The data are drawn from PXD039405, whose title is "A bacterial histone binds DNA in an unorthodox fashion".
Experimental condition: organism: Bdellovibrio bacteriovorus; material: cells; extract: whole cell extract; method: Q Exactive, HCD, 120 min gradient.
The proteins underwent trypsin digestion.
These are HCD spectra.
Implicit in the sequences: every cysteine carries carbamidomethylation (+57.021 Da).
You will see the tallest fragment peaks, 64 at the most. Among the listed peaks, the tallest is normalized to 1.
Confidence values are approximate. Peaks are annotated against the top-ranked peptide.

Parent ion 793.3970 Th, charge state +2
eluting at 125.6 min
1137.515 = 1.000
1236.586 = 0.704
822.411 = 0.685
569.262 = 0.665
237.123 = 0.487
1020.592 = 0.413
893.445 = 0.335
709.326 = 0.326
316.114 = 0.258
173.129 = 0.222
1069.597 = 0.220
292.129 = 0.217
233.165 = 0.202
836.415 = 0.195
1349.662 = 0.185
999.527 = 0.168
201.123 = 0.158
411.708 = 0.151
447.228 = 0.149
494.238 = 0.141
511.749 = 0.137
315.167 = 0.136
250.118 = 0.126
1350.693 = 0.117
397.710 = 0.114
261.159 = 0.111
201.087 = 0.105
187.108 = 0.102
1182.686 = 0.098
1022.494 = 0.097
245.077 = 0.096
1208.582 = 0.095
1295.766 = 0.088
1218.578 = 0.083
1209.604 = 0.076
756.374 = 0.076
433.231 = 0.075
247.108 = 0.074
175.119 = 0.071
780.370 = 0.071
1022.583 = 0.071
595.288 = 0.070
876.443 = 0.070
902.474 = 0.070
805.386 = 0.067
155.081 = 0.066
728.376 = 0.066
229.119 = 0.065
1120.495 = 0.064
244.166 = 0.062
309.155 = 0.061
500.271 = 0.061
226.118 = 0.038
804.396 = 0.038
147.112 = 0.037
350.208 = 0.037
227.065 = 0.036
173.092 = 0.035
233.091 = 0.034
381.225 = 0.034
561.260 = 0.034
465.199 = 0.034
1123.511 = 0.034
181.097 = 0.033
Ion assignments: y2 +FA 237.123, y3 +I 350.208, b5 494.238, b6 +T 595.288, b7 +N 709.326, b8 +I 822.411, b8++ 411.708, b9 +A 893.445, b9++ 447.228, b10 +E 1022.494, b10++ 511.749, b11 +D 1137.515, b11++ 569.262, b12 +V 1236.586, b13 +I 1349.662, b8-H2O 804.396, b8-NH3 805.386, b11-NH3 1120.495, b12-H2O 1218.578, int AT-H2O 155.081, int AT 173.092, int AE 201.087, int ED-H2O 227.065, int IF-CO 233.165, int ED 245.077, int IF 261.159, int AED 316.114
Rank 1: LGDHATNIAEDVIFA
Posterior probability: 99%
PTMs: none; Formula: C70H108N18O24; Calculated mass: 1584.7784 Da; Mass error: +0.7 ppm; Share of listed intensity explained: 63%; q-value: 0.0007; Measured neutral mass: 1584.779 Da; Cleavage: one end was not made by the enzyme